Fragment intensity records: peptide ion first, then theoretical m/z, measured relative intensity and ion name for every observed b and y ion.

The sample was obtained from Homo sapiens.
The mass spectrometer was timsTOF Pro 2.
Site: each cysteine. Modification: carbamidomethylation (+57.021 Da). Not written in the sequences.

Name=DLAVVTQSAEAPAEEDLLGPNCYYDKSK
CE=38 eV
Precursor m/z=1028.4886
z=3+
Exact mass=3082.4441
Product m/z Abund       annotation
300.155     32          b3
399.224     50          b4
498.292     100         b5
587.763     65          y9^2+
599.340     30          b6
616.274     70          y10^2+
640.330     45          y5
672.816     73          y11^2+
727.398     38          b7
814.430     37          b8
885.468     22          b9
999.959     51          y17^2+
1014.510    25          b10
1035.478    51          y18^2+
1085.547    33          b11
1099.999    43          y19^2+
1135.518    28          y20^2+
1179.034    65          y21^2+
1243.063    29          y22^2+
1293.587    38          y23^2+
1343.121    52          y24^2+
1344.625    45          y11
1428.174    45          y26^2+
1457.709    26          y12

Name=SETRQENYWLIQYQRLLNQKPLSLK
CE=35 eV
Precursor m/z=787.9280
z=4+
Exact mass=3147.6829
Product m/z Abund       annotation
423.191     54          b7^2+
504.723     19          b8^2+
557.366     48          y5
597.762     57          b9^2+
602.289     8           b5
654.304     35          b10^2+
710.846     41          b11^2+
731.332     25          b6
774.876     25          b12^2+
800.980     36          y13^2+
813.519     73          y7
845.375     49          b7
865.010     100         y14^2+
921.552     42          y15^2+
927.562     23          y8
978.094     45          y16^2+
1008.438    65          b8
1055.029    13          b16^2+
1071.133    36          y17^2+
1111.571    34          b17^2+
1152.665    29          y18^2+
1194.517    9           b9
1307.601    30          b10

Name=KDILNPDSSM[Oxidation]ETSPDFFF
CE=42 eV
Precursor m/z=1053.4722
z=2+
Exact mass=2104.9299
Product m/z Abund       annotation
313.155     74          y2
460.223     100         y3
470.297     89          b4
584.340     96          b5
672.303     100         y5
759.335     84          y6
796.420     86          b7
883.452     8           b8
989.425     8           y8
1117.519    68          b10
1246.562    37          b11
1347.610    19          b12
1434.642    80          b13
1522.604    26          y13
1531.694    61          b14
1636.647    8           y14

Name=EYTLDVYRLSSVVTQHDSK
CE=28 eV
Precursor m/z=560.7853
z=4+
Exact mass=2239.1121
Product m/z Abund       annotation
358.172     81          y6^2+
394.161     38          b3
486.231     24          y4
544.273     37          y10^2+
614.289     43          y5
715.337     66          y6
760.397     81          y13^2+
809.931     57          y14^2+
814.405     28          y7
867.444     100         y15^2+
913.474     17          y8
1000.506    37          y9

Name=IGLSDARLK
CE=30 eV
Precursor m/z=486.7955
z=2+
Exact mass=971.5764
Product m/z Abund       annotation
284.197     16          b3
416.298     18          y3
487.335     43          y4
602.362     34          y5
689.394     63          y6
713.394     20          b7
802.478     26          y7
826.478     15          b8
859.500     100         y8

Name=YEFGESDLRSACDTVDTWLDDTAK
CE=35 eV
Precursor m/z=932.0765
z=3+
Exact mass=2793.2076
Product m/z Abund       annotation
293.113     64          b2
434.225     100         y4
440.182     63          b3
475.235     66          y8^2+
497.203     60          b4
549.249     44          b9^2+
549.251     53          y5
582.283     51          y10^2+
592.765     78          b10^2+
626.246     72          b5
628.283     82          b11^2+
662.336     63          y6
708.298     35          b12^2+
713.278     41          b6
765.812     65          b13^2+
770.335     75          y13^2+
816.336     87          b14^2+
828.305     50          b7
848.415     39          y7
865.870     73          b15^2+
923.383     35          b16^2+
949.463     7           y8
973.907     48          b17^2+
1064.490    70          y9
1084.992    53          y19^2+
1097.490    47          b9
1123.489    46          b19^2+
1149.513    39          y20^2+
1163.558    15          y10
1178.024    47          y21^2+
1181.002    24          b20^2+
1251.558    75          y22^2+
1255.559    40          b11
1379.633    20          y12
1539.663    7           y13

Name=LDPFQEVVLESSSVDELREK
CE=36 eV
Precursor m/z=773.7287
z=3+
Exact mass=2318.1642
Product m/z Abund       annotation
229.118     29          b2
337.695     65          y5^2+
444.743     32          y7^2+
531.775     41          y9^2+
545.341     88          y4
601.298     52          b5
674.383     61          y5
696.354     52          y12^2+
730.341     32          b6
745.888     48          y13^2+
789.410     52          y6
795.423     47          y14^2+
829.409     62          b7
859.944     48          y15^2+
888.479     39          y7
923.973     93          y16^2+
928.477     31          b8
975.511     18          y8
997.507     33          y17^2+
1046.034    100         y18^2+
1062.543    26          y9
1103.547    26          y19^2+
1149.575    24          y10
1278.617    16          y11
1391.701    31          y12
1490.770    11          y13

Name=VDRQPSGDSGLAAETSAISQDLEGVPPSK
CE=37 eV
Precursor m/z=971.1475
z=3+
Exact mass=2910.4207
Product m/z Abund       annotation
331.198     54          y3
428.250     77          y4
584.340     44          y6
713.383     47          y7
821.887     69          b17^2+
878.429     96          b18^2+
1029.023    64          y21^2+
1156.584    48          y11
1164.551    73          b23^2+
1193.062    100         b24^2+
1242.596    78          b25^2+
1269.668    49          y12
1340.706    81          y13

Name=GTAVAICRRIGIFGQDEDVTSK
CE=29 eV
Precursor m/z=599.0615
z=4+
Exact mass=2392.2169
Product m/z Abund       annotation
335.193     75          y3
434.261     73          y4
513.303     55          b6
549.288     39          y5
634.866     81          b12^2+
678.330     55          y6
708.401     100         b13^2+
736.911     70          b14^2+
793.357     98          y7
800.941     60          b15^2+
858.454     70          b16^2+
921.416     13          y8
978.437     44          y9
980.489     61          b18^2+

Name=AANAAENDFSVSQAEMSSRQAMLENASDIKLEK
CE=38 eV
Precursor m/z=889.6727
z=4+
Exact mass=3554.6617
Product m/z Abund       annotation
257.124     68          b3
328.162     29          b4
399.199     100         b5
509.282     58          y9^2+
517.334     36          y4
528.241     34          b6
573.804     44          y10^2+
630.419     15          y5
642.284     30          b7
832.477     27          y7
873.464     10          y15^2+
904.380     28          b9
960.496     37          y17^2+
1017.557    12          y9
1026.017    49          y18^2+
1090.480    38          b11
1126.057    17          y20^2+
1146.600    26          y10
1205.542    35          b23^2+
1233.602    48          y22^2+
1259.684    29          y11
1283.136    30          y23^2+